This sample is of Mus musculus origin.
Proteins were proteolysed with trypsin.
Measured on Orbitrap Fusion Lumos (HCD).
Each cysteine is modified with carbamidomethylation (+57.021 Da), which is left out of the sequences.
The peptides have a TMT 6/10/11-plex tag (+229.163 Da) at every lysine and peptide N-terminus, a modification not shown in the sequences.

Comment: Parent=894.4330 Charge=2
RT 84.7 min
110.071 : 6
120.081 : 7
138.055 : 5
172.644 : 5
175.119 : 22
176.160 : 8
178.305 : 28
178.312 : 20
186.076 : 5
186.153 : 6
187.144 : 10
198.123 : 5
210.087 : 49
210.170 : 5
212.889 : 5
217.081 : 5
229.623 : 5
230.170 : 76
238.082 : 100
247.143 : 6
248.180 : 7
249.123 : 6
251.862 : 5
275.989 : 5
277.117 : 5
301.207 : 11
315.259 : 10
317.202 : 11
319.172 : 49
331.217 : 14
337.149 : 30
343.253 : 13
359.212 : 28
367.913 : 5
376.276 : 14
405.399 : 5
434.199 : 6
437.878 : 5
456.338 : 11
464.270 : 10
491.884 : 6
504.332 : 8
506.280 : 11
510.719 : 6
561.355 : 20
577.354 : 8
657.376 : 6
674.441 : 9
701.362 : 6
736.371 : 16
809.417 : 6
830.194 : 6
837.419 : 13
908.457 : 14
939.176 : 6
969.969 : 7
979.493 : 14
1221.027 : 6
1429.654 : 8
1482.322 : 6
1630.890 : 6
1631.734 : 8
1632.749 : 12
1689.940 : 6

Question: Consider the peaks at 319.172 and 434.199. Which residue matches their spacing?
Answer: Subtraction gives 115.027, which matches the residue mass of aspartate (D) (115.027).

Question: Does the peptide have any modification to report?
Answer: No, nothing to report.

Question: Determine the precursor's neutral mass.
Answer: Subtract 1.00728 from the m/z and multiply the result by 2: 1786.851 Da.

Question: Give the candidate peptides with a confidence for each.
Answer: EFTETAAVFEDGSR
Posterior probability: 99%
Competing matches: none in contention

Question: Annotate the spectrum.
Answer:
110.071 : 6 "unknown"
120.081 : 7 "imm(F)"
138.055 : 5 "unknown"
172.644 : 5 "unknown"
175.119 : 22 "y1"
176.160 : 8 "unknown"
178.305 : 28 "unknown"
178.312 : 20 "unknown"
186.076 : 5 "unknown"
186.153 : 6 "unknown"
187.144 : 10 "unknown"
198.123 : 5 "unknown"
210.087 : 49 "unknown"
210.170 : 5 "unknown"
212.889 : 5 "unknown"
217.081 : 5 "unknown"
229.623 : 5 "unknown"
230.170 : 76 "tag ion"
238.082 : 100 "unknown"
247.143 : 6 "unknown"
248.180 : 7 "unknown"
249.123 : 6 "unknown"
251.862 : 5 "unknown"
275.989 : 5 "unknown"
277.117 : 5 "unknown"
301.207 : 11 "unknown"
315.259 : 10 "unknown"
317.202 : 11 "unknown"
319.172 : 49 "y3"
331.217 : 14 "a1"
337.149 : 30 "unknown"
343.253 : 13 "unknown"
359.212 : 28 "b1"
367.913 : 5 "unknown"
376.276 : 14 "unknown"
405.399 : 5 "unknown"
434.199 : 6 "y4"
437.878 : 5 "unknown"
456.338 : 11 "unknown"
464.270 : 10 "unknown"
491.884 : 6 "unknown"
504.332 : 8 "unknown"
506.280 : 11 "b2"
510.719 : 6 "unknown"
561.355 : 20 "unknown"
577.354 : 8 "unknown"
657.376 : 6 "unknown"
674.441 : 9 "unknown"
701.362 : 6 "unknown"
736.371 : 16 "b4"
809.417 : 6 "a5"
830.194 : 6 "unknown"
837.419 : 13 "b5"
908.457 : 14 "b6"
939.176 : 6 "unknown"
969.969 : 7 "unknown"
979.493 : 14 "b7"
1221.027 : 6 "unknown"
1429.654 : 8 "y13"
1482.322 : 6 "unknown"
1630.890 : 6 "unknown"
1631.734 : 8 "unknown"
1632.749 : 12 "unknown"
1689.940 : 6 "unknown"

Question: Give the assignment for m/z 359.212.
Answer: That's b1 at m/z 359.212, in other words the first residue (E), charge 1+.